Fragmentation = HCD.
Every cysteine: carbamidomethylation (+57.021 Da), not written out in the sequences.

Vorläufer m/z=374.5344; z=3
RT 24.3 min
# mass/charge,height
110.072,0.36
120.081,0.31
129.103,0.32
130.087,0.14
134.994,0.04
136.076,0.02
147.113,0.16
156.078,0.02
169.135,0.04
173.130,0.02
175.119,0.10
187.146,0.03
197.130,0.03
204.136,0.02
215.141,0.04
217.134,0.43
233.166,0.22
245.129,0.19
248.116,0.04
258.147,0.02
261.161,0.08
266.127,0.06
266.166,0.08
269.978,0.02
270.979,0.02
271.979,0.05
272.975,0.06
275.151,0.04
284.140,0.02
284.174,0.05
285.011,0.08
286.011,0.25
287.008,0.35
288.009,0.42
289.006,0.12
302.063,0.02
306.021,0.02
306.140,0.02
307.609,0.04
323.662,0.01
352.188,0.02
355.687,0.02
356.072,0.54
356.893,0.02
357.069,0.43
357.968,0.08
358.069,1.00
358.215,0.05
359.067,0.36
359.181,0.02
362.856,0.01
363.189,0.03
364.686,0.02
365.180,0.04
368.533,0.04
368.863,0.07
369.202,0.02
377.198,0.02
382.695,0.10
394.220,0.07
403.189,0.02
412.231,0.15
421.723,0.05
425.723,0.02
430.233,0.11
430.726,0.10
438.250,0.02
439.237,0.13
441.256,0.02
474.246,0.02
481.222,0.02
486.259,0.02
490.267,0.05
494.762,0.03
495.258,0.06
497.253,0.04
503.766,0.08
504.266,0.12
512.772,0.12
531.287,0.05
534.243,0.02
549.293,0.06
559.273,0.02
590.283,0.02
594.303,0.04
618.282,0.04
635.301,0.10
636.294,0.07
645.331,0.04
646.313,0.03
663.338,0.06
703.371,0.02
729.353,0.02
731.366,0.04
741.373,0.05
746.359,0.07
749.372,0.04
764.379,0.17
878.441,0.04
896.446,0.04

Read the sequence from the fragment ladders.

The precursor appears at m/z 374.5344 with charge 3+; its neutral mass is 1120.581 Da.

Reading from the C-terminal end, the y series starts at water plus a proton (19.018):
y1 147.113: +128.095 = K
y2 284.174: +137.061 = H
y 412.231: +128.057 = a gap that could be Q, or A + G
y 549.293: +137.062 = H
y 663.338: +114.045 = N
y 764.379: +101.041 = T
From the last y ion to the whole peptide (MH+): 357.21 = an unassigned stretch

b ions, from the N-terminus, starting at a proton (1.007):
b2 245.129: +244.122 = a gap that could be F + P, or L/I + M
b3 358.215: +113.086 = L/I

These steps get as far as (244.122 Da)LTNH(128.057 Da)HK, leaving the gaps open. L = Leu or Ile.

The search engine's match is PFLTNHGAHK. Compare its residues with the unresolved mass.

The gap of 244.122 is PF, calculated 244.121.
The gap of 128.057 is GA, calculated 128.059.
The peptide's calculated mass is 1120.578 Da.

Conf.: very strong
What each peak is: 110.07 = H immonium; 120.08 = F immonium; 129.10 = y1-H2O; 130.09 = y1-NH3; 147.11 = y1; 217.13 = a2; 245.13 = b2; 266.13 = internal-HGA; 275.15 = y5++; 284.17 = y2; 323.66 = y6-NH3++; 355.69 = b6++; 358.22 = b3; 368.53 = p-H2O+++; 368.86 = p-NH3+++; 382.70 = y7++; 394.22 = y4-H2O; 412.23 = y4; 430.23 = y8-H2O++; 430.73 = y8-NH3++; 439.24 = y8++; 441.26 = b4-H2O; 503.77 = y9-H2O++; 504.27 = y9-NH3++; 512.77 = y9++; 549.29 = y5; 646.31 = y6-NH3; 663.34 = y6; 746.36 = y7-H2O; 749.37 = b7-H2O; 764.38 = y7